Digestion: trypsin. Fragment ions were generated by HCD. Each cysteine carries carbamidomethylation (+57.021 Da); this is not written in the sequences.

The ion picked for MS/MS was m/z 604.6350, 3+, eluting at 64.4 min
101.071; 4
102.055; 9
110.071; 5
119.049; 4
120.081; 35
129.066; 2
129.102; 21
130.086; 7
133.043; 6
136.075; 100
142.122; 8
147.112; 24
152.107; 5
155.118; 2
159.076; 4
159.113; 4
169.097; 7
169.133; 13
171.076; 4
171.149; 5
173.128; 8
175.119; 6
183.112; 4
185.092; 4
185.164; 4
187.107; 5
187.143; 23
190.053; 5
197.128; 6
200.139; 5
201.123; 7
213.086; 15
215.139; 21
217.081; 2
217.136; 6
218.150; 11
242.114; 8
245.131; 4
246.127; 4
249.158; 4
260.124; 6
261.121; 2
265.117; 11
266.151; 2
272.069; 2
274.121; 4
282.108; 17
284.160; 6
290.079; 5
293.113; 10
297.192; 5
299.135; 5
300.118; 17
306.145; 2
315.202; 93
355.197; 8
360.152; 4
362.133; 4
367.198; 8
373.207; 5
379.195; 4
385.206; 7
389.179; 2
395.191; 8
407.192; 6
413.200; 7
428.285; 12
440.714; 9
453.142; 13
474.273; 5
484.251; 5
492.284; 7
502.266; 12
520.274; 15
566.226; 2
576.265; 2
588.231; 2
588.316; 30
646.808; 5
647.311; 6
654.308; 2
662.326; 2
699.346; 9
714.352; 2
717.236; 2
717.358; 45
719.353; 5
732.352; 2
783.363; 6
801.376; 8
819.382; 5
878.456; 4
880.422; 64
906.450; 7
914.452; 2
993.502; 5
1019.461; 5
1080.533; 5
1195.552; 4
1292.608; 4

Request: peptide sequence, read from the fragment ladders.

Precursor neutral mass is 1810.883 Da (m/z 604.6350, charge state 3+).

y ladder, starting at 19.018 for water plus a proton, read from the C-terminus:
y1 147.112: +128.094 = K
y2 218.150: +71.038 = A
y3 315.202: +97.052 = P
y4 428.285: +113.083 = L/I
y5 588.316: +160.031 = C(+57.02)
y6 717.358: +129.042 = E
y7 880.422: +163.064 = Y
y8 993.502: +113.080 = L/I
y9 1080.533: +87.031 = S
y10 1195.552: +115.019 = D
y11 1292.608: +97.056 = P
From the last y ion up to MH+: 519.28 = unidentified residues

b ions in order from the N-terminus, measured from a proton (1.007):
b2 215.139: +214.132 = a mass that would fit L/I + T
b4 373.207: +158.068 = a mass that would fit A + S, or G + T
b5 520.274: +147.067 = F
b7 732.352: +212.078 = a mass that would fit D + P
b8 819.382: +87.030 = S

What the steps support is (214.132 Da)(158.068 Da)FPDSLYECLPAK; they leave the rest open. I and L are not distinguished.

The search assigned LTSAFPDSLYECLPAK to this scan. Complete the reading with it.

Gap 214.132 -> LT (214.132)
Gap 158.068 -> SA (158.069)
Whole peptide: calculated 1810.881 Da, measured 1810.883.

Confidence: 0.99
Peaks accounted for: 102.055 E immonium | 120.081 F immonium | 129.102 y1-H2O | 130.086 y1-NH3 | 133.043 C(cam) immonium | 136.075 Y immonium | 147.112 y1 | 159.076 SA internal | 169.097 PA internal | 185.092 PD-CO internal | 187.143 a2 | 197.128 b2-H2O | 200.139 y2-H2O | 201.123 y2-NH3 | 213.086 PD internal | 215.139 b2 | 218.150 y2 | 242.114 TSA-H2O internal | 246.127 CL-CO internal | 260.124 TSA internal | 265.117 YE-CO internal | 272.069 EC-H2O internal | 274.121 CL internal | 282.108 PDS-H2O internal | 284.160 b3-H2O | 290.079 EC internal | 293.113 YE internal | 297.192 y3-H2O | 300.118 PDS internal | 306.145 SAF internal | 315.202 y3 | 355.197 b4-H2O | 360.152 FPD internal | 373.207 b4 | 407.192 TSAF internal | 413.200 PDSL internal | 428.285 y4 | 440.714 y7++ | 453.142 YEC internal | 492.284 a5 | 502.266 b5-H2O | 520.274 b5 | 566.226 LYEC internal | 576.265 PDSLY internal | 588.316 y5 | 646.808 y11++ | 647.311 y11++ 13C | 699.346 y6-H2O | 714.352 b7-H2O | 717.358 y6 | 732.352 b7 | 801.376 b8-H2O | 819.382 b8 | 880.422 y7 | 906.450 precursor++ | 914.452 b9-H2O | 993.502 y8 | 1080.533 y9 | 1195.552 y10 | 1292.608 y11